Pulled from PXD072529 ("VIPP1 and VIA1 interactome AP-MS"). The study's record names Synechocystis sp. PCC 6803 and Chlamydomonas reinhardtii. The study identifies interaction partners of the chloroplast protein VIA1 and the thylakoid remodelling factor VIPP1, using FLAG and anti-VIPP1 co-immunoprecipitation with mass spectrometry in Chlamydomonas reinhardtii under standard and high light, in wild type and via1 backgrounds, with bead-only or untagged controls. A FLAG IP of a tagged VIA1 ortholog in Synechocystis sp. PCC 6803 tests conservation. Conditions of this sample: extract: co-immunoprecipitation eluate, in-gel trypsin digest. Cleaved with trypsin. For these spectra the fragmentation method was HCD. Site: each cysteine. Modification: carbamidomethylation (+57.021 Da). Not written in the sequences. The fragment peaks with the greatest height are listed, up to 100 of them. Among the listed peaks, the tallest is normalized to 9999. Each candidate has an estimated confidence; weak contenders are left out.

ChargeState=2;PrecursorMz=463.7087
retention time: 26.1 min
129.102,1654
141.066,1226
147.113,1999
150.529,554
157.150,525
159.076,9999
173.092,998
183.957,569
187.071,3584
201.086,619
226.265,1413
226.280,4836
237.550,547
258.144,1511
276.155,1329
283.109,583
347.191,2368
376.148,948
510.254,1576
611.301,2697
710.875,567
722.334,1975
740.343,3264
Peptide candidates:
1. DAETYAEK 0.99
PTMs: none; Elemental formula: C39H59N9O17; Calculated mass: 925.4029 Da; Precursor mass error: -0.0 ppm; Matched intensity: 74%; Cleavages seen: 6 of 7; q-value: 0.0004
Fragment matches:
* 147.113 = y1
* 276.155 = y2
* 347.191 = y3
* 510.254 = y4
* 611.301 = y5
* 740.343 = y6
* 187.071 = b2
* 129.102 = y1-H2O
* 258.144 = y2-H2O
* 722.334 = y6-H2O
* 159.076 = a2
* 173.092 = int(AE-CO)
* 201.086 = int(AE)